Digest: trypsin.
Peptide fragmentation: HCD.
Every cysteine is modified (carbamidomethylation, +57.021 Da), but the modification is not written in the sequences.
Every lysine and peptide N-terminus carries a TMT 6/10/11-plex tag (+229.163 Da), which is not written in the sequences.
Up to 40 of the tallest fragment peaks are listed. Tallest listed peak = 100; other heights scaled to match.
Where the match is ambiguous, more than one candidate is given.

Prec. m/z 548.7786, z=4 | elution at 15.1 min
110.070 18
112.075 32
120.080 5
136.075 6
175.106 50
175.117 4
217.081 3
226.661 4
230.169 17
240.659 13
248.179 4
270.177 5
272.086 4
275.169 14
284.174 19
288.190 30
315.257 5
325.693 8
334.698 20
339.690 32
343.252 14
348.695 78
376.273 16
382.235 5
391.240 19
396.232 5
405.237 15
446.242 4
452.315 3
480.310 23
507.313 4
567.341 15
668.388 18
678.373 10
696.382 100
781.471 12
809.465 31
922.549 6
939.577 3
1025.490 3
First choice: ESLSSYEHHVSAEMK
Confidence: 0.90
Modifications: only the fixed ones; Formula: C89[13C]8H152N22[15N]2O31S; Mass error: -6.0 ppm; Backbone bonds with an ion: 4 of 14; Observed mass: 2191.085 Da
Ions assigned: 110.070 = imm(H), 230.169 = cleaved tag, 376.273 = y1, 136.075 = imm(Y), 446.242 = b2, 507.313 = y2, 1025.490 = b7